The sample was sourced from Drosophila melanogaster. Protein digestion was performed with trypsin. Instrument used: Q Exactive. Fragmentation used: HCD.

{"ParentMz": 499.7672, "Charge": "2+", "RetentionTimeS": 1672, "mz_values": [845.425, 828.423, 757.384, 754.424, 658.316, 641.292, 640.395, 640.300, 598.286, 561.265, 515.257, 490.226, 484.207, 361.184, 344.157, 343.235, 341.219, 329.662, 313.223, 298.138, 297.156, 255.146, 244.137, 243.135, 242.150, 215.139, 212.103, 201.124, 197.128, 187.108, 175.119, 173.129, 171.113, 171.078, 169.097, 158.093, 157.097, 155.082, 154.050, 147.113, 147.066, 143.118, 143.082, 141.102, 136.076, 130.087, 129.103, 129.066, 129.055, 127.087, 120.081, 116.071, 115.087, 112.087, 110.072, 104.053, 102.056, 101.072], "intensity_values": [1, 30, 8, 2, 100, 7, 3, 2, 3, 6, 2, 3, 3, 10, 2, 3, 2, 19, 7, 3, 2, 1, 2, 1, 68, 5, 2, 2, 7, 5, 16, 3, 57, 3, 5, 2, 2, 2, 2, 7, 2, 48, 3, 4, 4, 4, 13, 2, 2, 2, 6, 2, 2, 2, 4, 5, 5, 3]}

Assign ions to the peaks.
y1 (175.119); y3 (361.184); y4 (490.226); y5 (561.265); y6 (658.316); y6²⁺ (329.662); y7 (757.384); y8 (828.423); b2 (171.113); b3 (242.150); b4 (341.219); y1-NH3 (158.093); y3-NH3 (344.157); y6-H2O (640.300); y6-NH3 (641.292); a2 (143.118); a4 (313.223); int PA-CO (141.102); int PA (169.097); int VP (197.128); int PAE (298.138); int PAEGE (484.207); immonium E (102.056); immonium R-NH3 (112.087)

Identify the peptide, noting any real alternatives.
AVAVPAEGER
Assignment confidence: secure, 99%

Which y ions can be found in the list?
y1, y3, y4, y5, y6, y7 and y8.